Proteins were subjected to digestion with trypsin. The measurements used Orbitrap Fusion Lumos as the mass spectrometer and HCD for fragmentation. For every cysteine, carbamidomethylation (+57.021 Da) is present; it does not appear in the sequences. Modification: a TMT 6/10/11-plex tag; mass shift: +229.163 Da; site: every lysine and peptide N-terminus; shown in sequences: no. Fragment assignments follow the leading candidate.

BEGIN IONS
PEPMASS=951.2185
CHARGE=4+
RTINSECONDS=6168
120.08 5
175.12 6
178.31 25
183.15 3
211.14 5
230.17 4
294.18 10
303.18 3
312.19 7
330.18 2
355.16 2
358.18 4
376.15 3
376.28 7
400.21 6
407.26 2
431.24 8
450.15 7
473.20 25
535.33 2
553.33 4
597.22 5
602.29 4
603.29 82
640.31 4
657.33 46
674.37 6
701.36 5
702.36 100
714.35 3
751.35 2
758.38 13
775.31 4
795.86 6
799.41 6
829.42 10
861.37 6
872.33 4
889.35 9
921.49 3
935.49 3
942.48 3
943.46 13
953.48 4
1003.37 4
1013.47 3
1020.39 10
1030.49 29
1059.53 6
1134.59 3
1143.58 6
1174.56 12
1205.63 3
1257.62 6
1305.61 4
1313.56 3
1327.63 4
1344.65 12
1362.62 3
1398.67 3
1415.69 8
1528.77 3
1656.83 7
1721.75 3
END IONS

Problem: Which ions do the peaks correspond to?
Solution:
* 175.12 = y1 +R
* 303.18 = y2 +Q
* 657.33 = y5 +PEQ
* 758.38 = y6 +T
* 829.42 = y7 +A
* 943.46 = y8 +N
* 1030.49 = y9 +S
* 1143.58 = y10 +L
* 1257.62 = y11 +N
* 1344.65 = y12 +S
* 1415.69 = y13 +A
* 1528.77 = y14 +L
* 1656.83 = y16 +GA
* 603.29 = b5
* 702.36 = b6 +V
* 799.41 = b7 +P
* 1059.53 = b9 +PY
* 1174.56 = b10 +D
* 1305.61 = b11 +M
* 1362.62 = b12 +G
* 1721.75 = b15 +NNM
* 640.31 = y5-17
* 1013.47 = y9-17
* 1327.63 = y12-17
* 1398.67 = y13-17
* 674.37 = a6
* 183.15 = int. PL-28
* 211.14 = int. PL
* 294.18 = int. VPP
* 312.19 = int. PLT
* 355.16 = int. PEQ
* 358.18 = int. PPY
* 376.15 = int. PYD
* 473.20 = int. PPYD
* 553.33 = int. PLTIGA
* 230.17 = whole tag

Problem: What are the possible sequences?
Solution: {"GGSGDVPPYDMGNNMPLTIGALASNLSNATPEQQR": "99%"}

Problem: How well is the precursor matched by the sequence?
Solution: Expected m/z 951.2148; deviation +3.9 ppm.

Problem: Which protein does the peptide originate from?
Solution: Polyadenylate-binding protein 2 (PAB2, P42731), residues 522 to 556; the same sequence is also encoded elsewhere (other genes: 1).